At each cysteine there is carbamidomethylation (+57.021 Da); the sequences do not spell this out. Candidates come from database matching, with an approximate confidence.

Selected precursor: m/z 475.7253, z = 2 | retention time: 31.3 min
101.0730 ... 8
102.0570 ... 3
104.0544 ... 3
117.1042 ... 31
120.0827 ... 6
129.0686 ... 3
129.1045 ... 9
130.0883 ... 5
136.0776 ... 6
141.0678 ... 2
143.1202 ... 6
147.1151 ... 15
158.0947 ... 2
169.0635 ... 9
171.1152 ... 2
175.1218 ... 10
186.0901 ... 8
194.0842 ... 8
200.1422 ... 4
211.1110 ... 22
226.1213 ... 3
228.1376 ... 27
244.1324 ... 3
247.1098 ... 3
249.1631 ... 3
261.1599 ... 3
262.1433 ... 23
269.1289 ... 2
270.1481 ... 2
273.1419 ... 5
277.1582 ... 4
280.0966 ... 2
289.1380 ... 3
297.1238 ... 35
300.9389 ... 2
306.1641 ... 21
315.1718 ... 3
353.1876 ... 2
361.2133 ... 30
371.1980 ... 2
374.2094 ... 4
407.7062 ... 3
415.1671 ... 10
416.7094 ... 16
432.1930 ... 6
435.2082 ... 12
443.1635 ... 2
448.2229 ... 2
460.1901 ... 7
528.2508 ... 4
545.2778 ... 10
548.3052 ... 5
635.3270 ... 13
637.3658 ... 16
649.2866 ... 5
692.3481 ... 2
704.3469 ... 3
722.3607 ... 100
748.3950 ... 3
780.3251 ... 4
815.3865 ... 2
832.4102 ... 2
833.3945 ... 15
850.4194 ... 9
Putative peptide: GLMTDEER
Probability correct: 0.90
Elemental formula: C37H63N11O16S; Calculated mass: 949.4175 Da; Protein: DNA-directed RNA polymerase subunit beta' (rpoC, P77839); Protein's organism: Brochothrix thermosphacta; Order taken from the database: G1-L2, T4-E7
Fragment matches: 175.1218 (y1); 649.2866 (y5); 780.3251 (y6); 171.1152 (b2); 158.0947 (y1-NH3); 143.1202 (a2); 104.0544 (Imm-M)

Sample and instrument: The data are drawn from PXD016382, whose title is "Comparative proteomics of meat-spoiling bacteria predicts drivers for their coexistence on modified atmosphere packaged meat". Conditions of this sample: material: bacterial cells; medium: meat simulation medium; time: exponential growth phase. Cleavage enzyme: trypsin. Spectra were acquired by HCD fragmentation; the instrument was Q Exactive HF-X.